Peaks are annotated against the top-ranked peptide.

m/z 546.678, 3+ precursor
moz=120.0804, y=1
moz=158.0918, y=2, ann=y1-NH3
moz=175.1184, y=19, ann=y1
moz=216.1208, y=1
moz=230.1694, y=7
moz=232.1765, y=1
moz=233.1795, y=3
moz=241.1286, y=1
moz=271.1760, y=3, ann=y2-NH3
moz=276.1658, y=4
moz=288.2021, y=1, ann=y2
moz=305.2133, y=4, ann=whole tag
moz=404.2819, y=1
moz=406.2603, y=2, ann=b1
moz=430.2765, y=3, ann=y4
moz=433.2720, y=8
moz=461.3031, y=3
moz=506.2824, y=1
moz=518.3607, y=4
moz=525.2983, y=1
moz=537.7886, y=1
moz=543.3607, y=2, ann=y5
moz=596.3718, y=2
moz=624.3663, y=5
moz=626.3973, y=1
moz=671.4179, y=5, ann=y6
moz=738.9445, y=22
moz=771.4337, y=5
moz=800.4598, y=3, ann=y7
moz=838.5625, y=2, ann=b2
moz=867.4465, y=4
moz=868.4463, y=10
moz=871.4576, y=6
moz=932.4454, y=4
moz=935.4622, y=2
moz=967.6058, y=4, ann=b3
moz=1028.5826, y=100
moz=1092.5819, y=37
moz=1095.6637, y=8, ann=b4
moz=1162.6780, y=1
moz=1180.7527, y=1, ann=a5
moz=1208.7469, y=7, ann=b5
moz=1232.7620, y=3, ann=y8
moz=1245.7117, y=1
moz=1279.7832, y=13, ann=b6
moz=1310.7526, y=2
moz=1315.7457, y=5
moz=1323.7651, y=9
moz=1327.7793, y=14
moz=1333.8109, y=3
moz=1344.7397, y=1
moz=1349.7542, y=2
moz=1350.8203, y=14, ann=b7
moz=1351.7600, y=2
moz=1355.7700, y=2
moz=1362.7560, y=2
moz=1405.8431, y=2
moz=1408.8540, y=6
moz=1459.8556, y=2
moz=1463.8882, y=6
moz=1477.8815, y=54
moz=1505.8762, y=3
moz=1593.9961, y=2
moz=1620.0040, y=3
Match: (+304.21)-TK(+304.21)EQLAALR
Confidence: almost certain, 99%
Modifications: a TMTpro tag on the N-terminus and a TMTpro tag on K2; Theoretical neutral mass: 1637.0121 Da; Matched intensity: 21%; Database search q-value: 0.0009; Protein: ATPase inhibitor, mitochondrial (Atp5if1, O35143); Residues: 63-71; Measured neutral mass: 1637.012 Da; Order not fixed by the main ion series: none

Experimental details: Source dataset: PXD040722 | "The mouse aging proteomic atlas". The sample material stems from Mus musculus. Sample details: strain: C57BL/6J; genotype: wild type; mixed in run: ages 6, 15, 24 and 30 months. Proteolysis: trypsin. Instrument: Orbitrap Fusion Lumos.